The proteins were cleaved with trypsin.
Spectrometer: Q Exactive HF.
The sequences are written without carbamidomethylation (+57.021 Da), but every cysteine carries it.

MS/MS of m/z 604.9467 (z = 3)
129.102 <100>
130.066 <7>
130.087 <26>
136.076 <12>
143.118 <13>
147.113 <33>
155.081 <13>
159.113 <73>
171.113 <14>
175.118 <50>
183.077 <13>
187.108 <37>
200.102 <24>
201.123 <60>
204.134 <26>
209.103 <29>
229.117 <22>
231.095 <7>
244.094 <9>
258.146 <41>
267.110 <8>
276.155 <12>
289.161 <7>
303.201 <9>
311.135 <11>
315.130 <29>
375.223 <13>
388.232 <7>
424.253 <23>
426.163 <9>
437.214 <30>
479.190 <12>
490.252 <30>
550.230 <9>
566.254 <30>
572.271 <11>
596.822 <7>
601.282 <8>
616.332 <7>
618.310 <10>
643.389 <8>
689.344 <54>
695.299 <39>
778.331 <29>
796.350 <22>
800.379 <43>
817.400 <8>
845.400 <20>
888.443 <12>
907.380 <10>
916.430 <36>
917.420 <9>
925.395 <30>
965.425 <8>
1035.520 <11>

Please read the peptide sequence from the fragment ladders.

The precursor sits at m/z 604.9467 with charge 3+, so the neutral mass is 1811.818 Da.

y-ion series, C-terminus onward, starting at 19.018 (water plus a proton):
y1 147.113: +128.095 = K
y2 276.155: +129.042 = E
y3 375.223: +99.068 = V
y4 490.252: +115.029 = D
y5 618.310: +128.058 = Q
y6 689.344: +71.034 = A
y7 817.400: +128.056 = Q
y8 888.443: +71.043 = A
The gap from the last y ion to the whole peptide (MH+) is 924.38, which corresponds to a stretch that the mass alone does not identify

The b series goes from the N-terminus, and its starting value is a proton (1.007):
b2 229.117: +228.110 = a gap, perhaps D + L/I, or E + V, or M + P
b4 437.214: +208.097 = a gap, perhaps A + H
b5 566.254: +129.040 = E
b6 695.299: +129.045 = E
b7 796.350: +101.051 = T
b8 925.395: +129.045 = E

The steps fix [gap 228.110][gap 208.097]EETEAQAQDVEK, where a mass stands for residues that they leave open.

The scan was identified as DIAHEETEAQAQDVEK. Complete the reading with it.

Gap 228.110 -> DI (228.111)
Gap 208.097 -> AH (208.096)
Whole peptide: calculated 1811.817 Da, measured 1811.818.

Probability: 99%
Annotated peaks:
147.113,y(1) +K
276.155,y(2) +E
375.223,y(3) +V
490.252,y(4) +D
618.310,y(5) +Q
689.344,y(6) +A
817.400,y(7) +Q
888.443,y(8) +A
229.117,b(2) +DI
437.214,b(4) +AH
566.254,b(5) +E
695.299,b(6) +E
796.350,b(7) +T
925.395,b(8) +E
129.102,y(1)-H2O
130.087,y(1)-NH3
258.146,y(2)-H2O
130.066,y(2)-NH3++
601.282,y(5)-NH3
800.379,y(7)-NH3
778.331,b(7)-H2O
907.380,b(8)-H2O
201.123,a(2)
200.102,internal AQ
209.103,internal AH
231.095,internal ET
244.094,internal QD
267.110,internal HE
315.130,internal AQD